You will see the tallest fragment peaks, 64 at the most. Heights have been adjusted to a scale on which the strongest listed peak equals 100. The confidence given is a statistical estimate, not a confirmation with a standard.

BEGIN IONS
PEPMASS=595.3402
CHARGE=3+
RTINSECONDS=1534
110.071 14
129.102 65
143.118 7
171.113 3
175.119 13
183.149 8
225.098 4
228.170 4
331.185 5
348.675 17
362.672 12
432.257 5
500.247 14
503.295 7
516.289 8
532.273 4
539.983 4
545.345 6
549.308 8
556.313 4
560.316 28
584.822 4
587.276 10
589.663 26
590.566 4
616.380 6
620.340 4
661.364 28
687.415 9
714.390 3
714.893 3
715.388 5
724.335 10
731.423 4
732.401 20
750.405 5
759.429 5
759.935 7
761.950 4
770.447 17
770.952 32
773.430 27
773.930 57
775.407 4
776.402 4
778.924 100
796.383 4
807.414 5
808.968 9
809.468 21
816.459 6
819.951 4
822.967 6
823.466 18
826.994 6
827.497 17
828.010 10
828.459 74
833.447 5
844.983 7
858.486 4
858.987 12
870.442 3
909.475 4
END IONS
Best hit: KVGALRDEVEAAIKER [99%]
Modified residues: none; Molecular formula: C76H134N24O25; Bonds covered: 10 of 15; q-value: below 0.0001; Protein match: Polyribonucleotide nucleotidyltransferase (pnp, B2UNA9); Position in protein: 268-283; Protein's organism: Akkermansia muciniphila; Order not fixed by the main ion series: L5-V9, K14-E15
Matched peaks: 175.119 -> y1 | 432.257 -> y3 | 545.345 -> y4 | 616.380 -> y5 | 687.415 -> y6 | 816.459 -> y7 | 714.893 -> y12^2+ | 750.405 -> y13^2+ | 778.924 -> y14^2+ | 828.459 -> y15^2+ | 228.170 -> b2 | 549.308 -> b10^2+ | 584.822 -> b11^2+ | 620.340 -> b12^2+ | 819.951 -> y15-NH3^2+ | 589.663 -> parent-NH3^3+ | 715.388 -> y12^2+ M+1
Apparently also in the isolation window: VREDSHITIRIPAGVATGSQLR (4+, m/z 594.84): 500.247 -> b4 | 503.295 -> y4 | 560.316 -> y5 | 587.276 -> b5 | 661.364 -> y6 | 724.335 -> b6 | 732.401 -> y7

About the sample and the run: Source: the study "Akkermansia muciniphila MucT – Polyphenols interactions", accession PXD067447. Sample from Akkermansia muciniphila ATCC BAA-835. Experimental condition: strain: MucT (ATCC BAA-835); material: cells; medium: basal medium; treatment: vehicle control; time: 12 h. Digest: trypsin. The peptide ions were fragmented by HCD; the mass spectrometer was Orbitrap Exploris 480.